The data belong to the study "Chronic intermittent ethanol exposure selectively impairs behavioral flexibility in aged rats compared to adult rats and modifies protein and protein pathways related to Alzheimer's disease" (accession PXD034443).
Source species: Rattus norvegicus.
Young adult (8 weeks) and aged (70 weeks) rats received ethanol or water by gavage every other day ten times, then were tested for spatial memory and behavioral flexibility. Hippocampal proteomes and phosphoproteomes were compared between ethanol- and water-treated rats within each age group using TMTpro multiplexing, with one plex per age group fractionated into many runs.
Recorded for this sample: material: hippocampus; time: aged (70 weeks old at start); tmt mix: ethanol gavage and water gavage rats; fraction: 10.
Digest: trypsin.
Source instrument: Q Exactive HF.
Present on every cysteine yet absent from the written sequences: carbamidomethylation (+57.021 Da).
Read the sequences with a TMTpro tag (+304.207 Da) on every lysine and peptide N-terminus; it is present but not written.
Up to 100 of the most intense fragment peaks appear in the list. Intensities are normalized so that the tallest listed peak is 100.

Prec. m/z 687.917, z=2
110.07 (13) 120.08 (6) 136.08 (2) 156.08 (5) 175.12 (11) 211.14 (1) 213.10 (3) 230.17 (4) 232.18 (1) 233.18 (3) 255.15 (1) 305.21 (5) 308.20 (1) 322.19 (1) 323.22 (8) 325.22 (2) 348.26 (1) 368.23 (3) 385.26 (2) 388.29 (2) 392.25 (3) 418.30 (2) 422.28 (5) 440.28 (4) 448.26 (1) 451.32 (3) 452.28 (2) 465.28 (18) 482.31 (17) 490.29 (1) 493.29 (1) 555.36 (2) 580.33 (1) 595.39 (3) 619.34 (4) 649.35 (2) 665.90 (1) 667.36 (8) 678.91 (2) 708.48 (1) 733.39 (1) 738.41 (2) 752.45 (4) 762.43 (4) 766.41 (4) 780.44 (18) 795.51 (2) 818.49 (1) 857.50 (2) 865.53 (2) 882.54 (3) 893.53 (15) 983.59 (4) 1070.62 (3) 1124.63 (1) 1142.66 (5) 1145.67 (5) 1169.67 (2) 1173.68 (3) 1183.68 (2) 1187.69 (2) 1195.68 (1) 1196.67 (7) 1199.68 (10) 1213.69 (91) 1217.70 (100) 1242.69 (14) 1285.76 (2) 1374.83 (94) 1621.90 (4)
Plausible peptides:
  STSSLIPPIR	99%
Modified residues: only the fixed ones | Formula: C55[13C]7H108N14[15N]2O18 | Cleavages seen: 8 of 9 | Order not shown by the fragments: P8-I9
Ion assignments: y1+ (175.12), y3+ (385.26), y4+ (482.31), y5+ (595.39), y6+ (708.48), y7+ (795.51), y8+ (882.54), y9+ (983.59), b1+ (392.25), b2+ (493.29), b3+ (580.33), b4+ (667.36), b5+ (780.44), b6+ (893.53), y3-NH3+ (368.23), y4-NH3+ (465.28), b4-H2O+ (649.35), b5-H2O+ (762.43), a5+ (752.45), a6+ (865.53), parent-H2O++ (678.91), parent+ (1374.83), internal-IPP (308.20), tag ion (305.21)